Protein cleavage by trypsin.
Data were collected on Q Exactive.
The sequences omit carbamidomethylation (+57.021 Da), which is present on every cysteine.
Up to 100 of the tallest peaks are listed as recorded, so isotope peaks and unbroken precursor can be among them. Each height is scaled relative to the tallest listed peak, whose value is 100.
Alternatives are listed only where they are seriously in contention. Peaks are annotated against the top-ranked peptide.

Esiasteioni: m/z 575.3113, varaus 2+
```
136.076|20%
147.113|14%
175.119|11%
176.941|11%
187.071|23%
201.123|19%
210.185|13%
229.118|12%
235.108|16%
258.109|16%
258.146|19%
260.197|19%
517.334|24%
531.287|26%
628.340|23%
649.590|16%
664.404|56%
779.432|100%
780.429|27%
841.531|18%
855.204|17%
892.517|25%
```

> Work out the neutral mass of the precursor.
1148.608 Da [(m/z − 1.00728) × 2].

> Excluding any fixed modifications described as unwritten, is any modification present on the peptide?
Modifications to report: none.

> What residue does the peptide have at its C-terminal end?
Lysine, symbol K.

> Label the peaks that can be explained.
- y1+, 147.113
- y2+, 260.197
- y5+, 517.334
- y6+, 664.404
- y7+, 779.432
- y8+, 892.517
- b3+, 258.109
- internal-GE, 187.071
- internal-LD-CO, 201.123
- internal-LD, 229.118
- internal-FS, 235.108
- internal-SGL, 258.146
- y7+ isotope, 780.429

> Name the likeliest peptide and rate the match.
AGELDFSGLLK
Estimated probability: 99%

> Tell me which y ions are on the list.
y1, y2, y5, y6, y7 and y8.

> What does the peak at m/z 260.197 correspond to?
The ion observed at m/z 260.197 is y2+. It represents the last 2 residues (LK), charge 1+.

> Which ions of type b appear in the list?
b3.

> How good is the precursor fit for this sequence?
Theoretical m/z = 575.3111, thus error = +0.3 ppm.